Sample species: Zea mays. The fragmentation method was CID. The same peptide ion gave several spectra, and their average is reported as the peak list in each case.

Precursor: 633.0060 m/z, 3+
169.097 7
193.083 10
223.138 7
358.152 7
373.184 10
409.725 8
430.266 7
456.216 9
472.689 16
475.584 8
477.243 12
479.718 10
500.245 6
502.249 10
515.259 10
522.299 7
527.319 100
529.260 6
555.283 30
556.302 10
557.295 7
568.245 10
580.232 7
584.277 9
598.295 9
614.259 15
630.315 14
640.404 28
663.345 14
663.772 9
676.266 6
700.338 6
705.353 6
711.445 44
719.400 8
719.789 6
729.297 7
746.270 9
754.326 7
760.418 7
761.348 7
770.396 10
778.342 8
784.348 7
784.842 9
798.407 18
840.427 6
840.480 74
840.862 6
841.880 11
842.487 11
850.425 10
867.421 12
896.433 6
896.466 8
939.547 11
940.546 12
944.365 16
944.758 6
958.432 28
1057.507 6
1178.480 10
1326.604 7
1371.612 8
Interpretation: LVC[Carbamidomethyl]TVGPAC[Carbamidomethyl]VEALPALAR 0.99
Modified residues: carbamidomethylation on C3 and carbamidomethylation on C9; Elemental formula: C82H141N23O24S2; Order not shown by the fragments: L1-C3, T4-G6, P7-A8, A15-R18
Explained peaks:
430.266 y4
527.319 y5
640.404 y6
711.445 y7
840.480 y8
939.547 y9
373.184 b3
630.315 b6
798.407 b8
958.432 b9
1057.507 b10
456.216 b4-H2O
555.283 b5-H2O
169.097 int(PA)
940.546 y9 13C